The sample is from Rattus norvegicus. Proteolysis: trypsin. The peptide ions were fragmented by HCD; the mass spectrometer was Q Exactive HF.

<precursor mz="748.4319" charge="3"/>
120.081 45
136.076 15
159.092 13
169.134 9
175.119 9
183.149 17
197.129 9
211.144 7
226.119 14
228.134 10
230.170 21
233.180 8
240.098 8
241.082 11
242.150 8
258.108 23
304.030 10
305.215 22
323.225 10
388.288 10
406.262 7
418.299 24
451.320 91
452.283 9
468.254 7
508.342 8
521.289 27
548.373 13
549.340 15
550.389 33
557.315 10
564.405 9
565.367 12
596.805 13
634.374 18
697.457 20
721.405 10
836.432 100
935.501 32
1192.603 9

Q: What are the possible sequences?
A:
1. [+304.2071]-TDLSDVQELLQFVK[+304.2071] (prob. 0.99)

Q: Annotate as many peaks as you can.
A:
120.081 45 imm. F
136.076 15 ?
159.092 13 ?
169.134 9 ?
175.119 9 ?
183.149 17 ?
197.129 9 ?
211.144 7 ?
226.119 14 ?
228.134 10 internal VQ
230.170 21 ?
233.180 8 ?
240.098 8 internal QE-18
241.082 11 ?
242.150 8 internal LQ
258.108 23 internal QE
304.030 10 ?
305.215 22 intact tag
323.225 10 ?
388.288 10 ?
406.262 7 b1
418.299 24 ?
451.320 91 y1
452.283 9 ?
468.254 7 ?
508.342 8 ?
521.289 27 b2
548.373 13 ?
549.340 15 ?
550.389 33 y2
557.315 10 ?
564.405 9 ?
565.367 12 ?
596.805 13 ?
634.374 18 b3
697.457 20 y3
721.405 10 b4
836.432 100 b5
935.501 32 b6
1192.603 9 b8

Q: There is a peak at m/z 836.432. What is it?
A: Ion: b5. m/z: 836.432. Corresponds to the first 5 residues (TDLSD), charge 1+.

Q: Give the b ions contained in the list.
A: b1, b2, b3, b4, b5, b6 and b8.